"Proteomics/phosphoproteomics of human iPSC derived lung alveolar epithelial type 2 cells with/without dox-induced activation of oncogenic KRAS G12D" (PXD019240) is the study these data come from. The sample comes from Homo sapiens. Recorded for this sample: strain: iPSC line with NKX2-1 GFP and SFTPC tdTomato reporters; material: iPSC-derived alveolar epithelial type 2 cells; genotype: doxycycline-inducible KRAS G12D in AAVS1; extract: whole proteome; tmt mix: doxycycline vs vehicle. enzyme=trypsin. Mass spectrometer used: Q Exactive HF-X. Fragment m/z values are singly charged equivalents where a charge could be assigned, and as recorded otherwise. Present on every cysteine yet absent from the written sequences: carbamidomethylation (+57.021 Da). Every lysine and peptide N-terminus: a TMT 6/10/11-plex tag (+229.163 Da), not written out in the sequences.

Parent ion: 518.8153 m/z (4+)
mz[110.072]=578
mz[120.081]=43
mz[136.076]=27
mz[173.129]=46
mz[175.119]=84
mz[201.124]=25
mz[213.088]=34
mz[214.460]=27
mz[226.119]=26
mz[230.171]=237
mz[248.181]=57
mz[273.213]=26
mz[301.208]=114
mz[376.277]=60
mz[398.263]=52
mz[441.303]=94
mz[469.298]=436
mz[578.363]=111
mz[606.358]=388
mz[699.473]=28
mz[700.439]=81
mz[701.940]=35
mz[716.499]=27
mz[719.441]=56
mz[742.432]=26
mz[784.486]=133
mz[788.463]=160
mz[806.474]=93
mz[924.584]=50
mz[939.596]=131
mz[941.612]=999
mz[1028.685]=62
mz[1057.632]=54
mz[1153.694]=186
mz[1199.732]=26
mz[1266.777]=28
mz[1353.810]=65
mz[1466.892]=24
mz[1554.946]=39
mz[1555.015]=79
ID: APAHLSLPDPQALKR
Chance of being right: 99%
Calculated monoisotopic mass: 2071.2308 Da
Matched intensity: 82%
Bonds covered: 10 of 14
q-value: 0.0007
Protein's organism: Homo sapiens
Observed mass: 2071.232 Da
Residues whose order the peaks leave open: P8-D9, P10-Q11, A12-K14
Assigned peaks:
| m/z | ion |
|---|---|
| 175.12 | y1 |
| 716.50 | y4 |
| 941.61 | y6 |
| 1153.69 | y8 |
| 1266.78 | y9 |
| 1353.81 | y10 |
| 1466.89 | y11 |
| 301.21 | b1 |
| 398.26 | b2 |
| 469.30 | b3 |
| 606.36 | b4 |
| 719.44 | b5 |
| 806.47 | b6 |
| 699.47 | y4-NH3 |
| 924.58 | y6-NH3 |
| 788.46 | b6-H2O |
| 273.21 | a1 |
| 441.30 | a3 |
| 578.36 | a4 |
| 173.13 | LS-CO internal |
| 201.12 | LS internal |
| 213.09 | PD internal |
| 226.12 | PQ internal |
| 110.07 | H immonium |
| 230.17 | intact tag |